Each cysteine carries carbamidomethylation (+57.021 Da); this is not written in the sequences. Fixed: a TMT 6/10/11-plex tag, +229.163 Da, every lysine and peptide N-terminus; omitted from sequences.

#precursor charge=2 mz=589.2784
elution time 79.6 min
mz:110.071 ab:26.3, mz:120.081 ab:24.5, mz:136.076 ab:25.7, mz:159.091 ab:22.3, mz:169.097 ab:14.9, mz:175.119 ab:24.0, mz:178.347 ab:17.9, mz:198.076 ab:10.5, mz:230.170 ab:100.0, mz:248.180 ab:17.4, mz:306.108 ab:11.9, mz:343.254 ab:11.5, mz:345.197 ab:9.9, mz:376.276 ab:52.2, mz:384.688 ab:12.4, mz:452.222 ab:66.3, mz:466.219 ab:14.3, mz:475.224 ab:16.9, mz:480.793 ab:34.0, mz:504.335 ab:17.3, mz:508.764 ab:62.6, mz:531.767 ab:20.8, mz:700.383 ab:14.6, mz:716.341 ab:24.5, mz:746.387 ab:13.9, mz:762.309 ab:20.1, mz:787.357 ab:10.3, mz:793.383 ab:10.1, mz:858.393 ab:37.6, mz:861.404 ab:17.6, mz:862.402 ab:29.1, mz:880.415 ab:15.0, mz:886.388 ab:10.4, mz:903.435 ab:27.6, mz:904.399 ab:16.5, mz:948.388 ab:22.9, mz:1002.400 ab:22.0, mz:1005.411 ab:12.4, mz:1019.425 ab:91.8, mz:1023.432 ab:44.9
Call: WMAQYID with a sodium ion in place of a proton (+21.982 Da) (unlocalised)
Match confidence: 0.30
Observed mass: 1176.542 Da
Peaks accounted for: 136.08 -> imm(Y); 159.09 -> imm(W); 230.17 -> intact tag; 746.39 -> b4+; 762.31 -> y6+

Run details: The study's record names Homo sapiens and Mus musculus. Sample details: material: patient-derived xenograft tumor; clinical group: ER-positive breast cancer; fraction: 05. Enzyme used for proteolysis: trypsin. Tandem mass spectra were obtained on LTQ Orbitrap by means of HCD fragmentation.